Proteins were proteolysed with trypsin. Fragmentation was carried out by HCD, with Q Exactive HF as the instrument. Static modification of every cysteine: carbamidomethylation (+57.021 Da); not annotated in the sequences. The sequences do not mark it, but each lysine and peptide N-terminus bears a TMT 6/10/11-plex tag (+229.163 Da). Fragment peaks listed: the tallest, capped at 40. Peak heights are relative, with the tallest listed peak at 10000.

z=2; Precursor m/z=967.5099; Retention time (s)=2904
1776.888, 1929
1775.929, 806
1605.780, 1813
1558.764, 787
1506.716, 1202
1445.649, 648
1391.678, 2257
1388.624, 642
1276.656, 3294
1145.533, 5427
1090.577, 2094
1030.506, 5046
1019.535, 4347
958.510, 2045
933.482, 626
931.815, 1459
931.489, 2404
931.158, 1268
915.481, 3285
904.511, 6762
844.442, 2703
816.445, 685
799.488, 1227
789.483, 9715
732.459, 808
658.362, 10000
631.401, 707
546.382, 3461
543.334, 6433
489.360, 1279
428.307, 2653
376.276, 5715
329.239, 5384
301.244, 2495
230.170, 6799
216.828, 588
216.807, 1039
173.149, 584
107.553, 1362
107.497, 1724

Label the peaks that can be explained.
376.28 y1, 489.36 y2, 546.38 y3, 732.46 y4, 789.48 y5, 904.51 y6, 1019.54 y7, 1090.58 y8, 1276.66 y9, 1391.68 y10, 1506.72 y11, 1605.78 y12, 329.24 b1, 428.31 b2, 543.33 b3, 658.36 b4, 844.44 b5, 915.48 b6, 1030.51 b7, 1145.53 b8, 1388.62 b10, 1445.65 b11, 301.24 a1, 816.45 a5, 958.51 p-H2O 2+, 230.17 tag ion

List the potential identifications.
VVDDWAN[Deamidated]DGWGLK
Probability correct: 99%
Alternatives: none